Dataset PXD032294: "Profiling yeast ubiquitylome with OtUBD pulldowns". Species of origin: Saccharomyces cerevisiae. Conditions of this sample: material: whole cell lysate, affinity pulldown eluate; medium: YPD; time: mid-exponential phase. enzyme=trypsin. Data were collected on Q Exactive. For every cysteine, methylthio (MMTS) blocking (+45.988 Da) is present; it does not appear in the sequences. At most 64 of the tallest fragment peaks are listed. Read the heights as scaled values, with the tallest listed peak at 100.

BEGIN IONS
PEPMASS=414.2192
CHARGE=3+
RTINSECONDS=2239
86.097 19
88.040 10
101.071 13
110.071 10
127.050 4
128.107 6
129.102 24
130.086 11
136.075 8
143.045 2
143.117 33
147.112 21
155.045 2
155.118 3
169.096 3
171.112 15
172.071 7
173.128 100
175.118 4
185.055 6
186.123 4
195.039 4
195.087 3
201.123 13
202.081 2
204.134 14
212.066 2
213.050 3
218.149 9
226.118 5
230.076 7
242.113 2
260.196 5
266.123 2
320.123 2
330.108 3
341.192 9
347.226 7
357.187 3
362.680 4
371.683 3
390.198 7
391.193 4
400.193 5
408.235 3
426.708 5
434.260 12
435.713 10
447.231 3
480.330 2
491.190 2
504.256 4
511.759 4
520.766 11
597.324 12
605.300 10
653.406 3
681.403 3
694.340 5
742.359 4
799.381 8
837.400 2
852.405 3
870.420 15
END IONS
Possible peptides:
1) TVGIAGHTYHGK	99%
Modified residues: none
Molecular formula: C55H85N17O16
Calculated monoisotopic mass: 1239.6360 Da
Error: -0.2 ppm
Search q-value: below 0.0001
Source protein: Alpha-factor-transporting ATPase (STE6, P12866)
Residues: 1035-1046
Organism: Saccharomyces cerevisiae
Neutral mass: 1239.636 Da
Residues whose order the peaks leave open: T1-V2, G3-I4
Ions assigned: 86.097 -> immonium L/I, 110.071 -> immonium H, 129.102 -> y1-H2O, 130.086 -> y1-NH3, 136.075 -> immonium Y, 143.117 -> int GI-CO, 147.112 -> y1, 171.112 -> int GI, 173.128 -> a2, 186.123 -> y2-H2O, 195.087 -> int GH, 201.123 -> b2, 204.134 -> y2, 266.123 -> int AGH, 341.192 -> y3, 362.680 -> y6-H2O(2+), 371.683 -> y6(2+), 391.193 -> y7-H2O(2+), 400.193 -> y7(2+), 426.708 -> y8-H2O(2+), 435.713 -> y8(2+), 504.256 -> y4, 511.759 -> y10-H2O(2+), 520.766 -> y10(2+), 605.300 -> y5, 742.359 -> y6, 799.381 -> y7, 852.405 -> y8-H2O, 870.420 -> y8